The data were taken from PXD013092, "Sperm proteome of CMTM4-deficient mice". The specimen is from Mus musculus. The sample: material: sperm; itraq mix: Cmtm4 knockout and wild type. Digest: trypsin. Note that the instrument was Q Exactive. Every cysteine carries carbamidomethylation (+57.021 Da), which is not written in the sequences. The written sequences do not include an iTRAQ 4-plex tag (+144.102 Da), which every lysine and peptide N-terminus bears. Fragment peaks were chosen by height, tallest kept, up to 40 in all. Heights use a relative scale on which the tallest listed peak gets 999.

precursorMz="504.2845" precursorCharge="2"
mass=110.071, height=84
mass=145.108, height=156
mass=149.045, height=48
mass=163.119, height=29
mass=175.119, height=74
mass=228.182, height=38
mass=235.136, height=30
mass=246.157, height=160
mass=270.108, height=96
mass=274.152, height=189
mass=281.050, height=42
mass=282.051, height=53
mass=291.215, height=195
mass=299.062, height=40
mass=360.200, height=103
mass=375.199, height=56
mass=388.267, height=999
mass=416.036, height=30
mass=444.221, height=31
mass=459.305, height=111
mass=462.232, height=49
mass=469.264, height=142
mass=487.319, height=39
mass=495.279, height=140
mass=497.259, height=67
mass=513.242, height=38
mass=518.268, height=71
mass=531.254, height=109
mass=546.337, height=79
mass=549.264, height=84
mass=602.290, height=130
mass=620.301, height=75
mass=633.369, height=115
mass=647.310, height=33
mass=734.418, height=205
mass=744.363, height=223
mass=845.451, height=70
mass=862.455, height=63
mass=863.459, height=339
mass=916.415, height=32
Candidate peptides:
  ETSSAPK, 99%
PTMs: only the fixed ones | Chemical formula: C37[13C]6H74N10[15N]2O15 | Precursor mass error: +0.6 ppm | Matched intensity: 62% | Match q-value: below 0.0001 | Taxon: Mus musculus
Annotation:
m/z 145.108: cleaved tag
m/z 246.157: a1
m/z 274.152: b1
m/z 291.215: y1
m/z 375.199: b2
m/z 388.267: y2
m/z 444.221: b3-H2O
m/z 459.305: y3
m/z 462.232: b3
m/z 495.279: precursor-H2O²⁺
m/z 531.254: b4-H2O
m/z 546.337: y4
m/z 549.264: b4
m/z 602.290: b5-H2O
m/z 620.301: b5
m/z 633.369: y5
m/z 734.418: y6